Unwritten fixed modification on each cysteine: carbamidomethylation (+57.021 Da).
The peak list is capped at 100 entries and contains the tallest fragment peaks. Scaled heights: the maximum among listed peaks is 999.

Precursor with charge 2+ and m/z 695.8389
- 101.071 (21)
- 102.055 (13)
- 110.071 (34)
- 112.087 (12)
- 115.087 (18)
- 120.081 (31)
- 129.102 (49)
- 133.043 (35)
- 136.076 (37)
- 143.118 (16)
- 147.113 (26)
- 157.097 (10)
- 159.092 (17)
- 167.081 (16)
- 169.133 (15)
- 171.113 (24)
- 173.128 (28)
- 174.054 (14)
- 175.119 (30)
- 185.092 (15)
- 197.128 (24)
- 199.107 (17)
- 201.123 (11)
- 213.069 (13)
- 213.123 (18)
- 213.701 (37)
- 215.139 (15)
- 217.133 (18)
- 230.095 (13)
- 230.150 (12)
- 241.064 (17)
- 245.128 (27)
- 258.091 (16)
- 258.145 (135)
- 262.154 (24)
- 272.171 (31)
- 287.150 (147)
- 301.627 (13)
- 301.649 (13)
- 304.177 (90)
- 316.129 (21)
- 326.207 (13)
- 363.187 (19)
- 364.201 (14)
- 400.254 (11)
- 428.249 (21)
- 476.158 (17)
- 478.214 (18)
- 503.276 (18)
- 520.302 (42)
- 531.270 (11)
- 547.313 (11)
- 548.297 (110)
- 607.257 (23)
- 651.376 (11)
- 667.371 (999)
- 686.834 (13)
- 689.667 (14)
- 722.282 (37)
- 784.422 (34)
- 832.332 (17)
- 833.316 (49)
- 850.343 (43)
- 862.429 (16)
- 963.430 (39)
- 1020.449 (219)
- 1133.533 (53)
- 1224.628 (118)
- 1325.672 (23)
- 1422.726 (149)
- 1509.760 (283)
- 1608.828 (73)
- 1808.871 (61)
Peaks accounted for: 1020.45 = y9, 258.15 = b3, 1133.53 = y10, 129.10 = y1-H2O, 833.32 = y7-NH3, 850.34 = y7, 963.43 = y8, 722.28 = y6, 784.42 = b8, 147.11 = y1, 607.26 = y5, 428.25 = b5, 101.07 = imm Q, 363.19 = y3, 478.21 = y4, 832.33 = y7-H2O, 102.06 = imm E, 686.83 = precursor-H2O++, 230.15 = a3, 400.25 = a5
Top hit: SGLLGIQDEDTDK
Estimated probability: 99%
Molecular formula: C57H95N15O25; Share of listed intensity explained: 23%; Bond coverage: 9 of 12; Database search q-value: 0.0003; Order not fixed by the main ion series: S1-L3, T11-D12

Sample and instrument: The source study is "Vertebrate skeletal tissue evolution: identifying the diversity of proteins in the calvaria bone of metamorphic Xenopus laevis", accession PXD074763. organism=Xenopus laevis. Sample details: material: calvaria bone (frontoparietal); time: stage NF60 (metamorphic tadpole). Proteolytic enzyme: trypsin. The instrument was Q Exactive HF-X. Charge deconvolution was applied to those fragments whose charge was readable.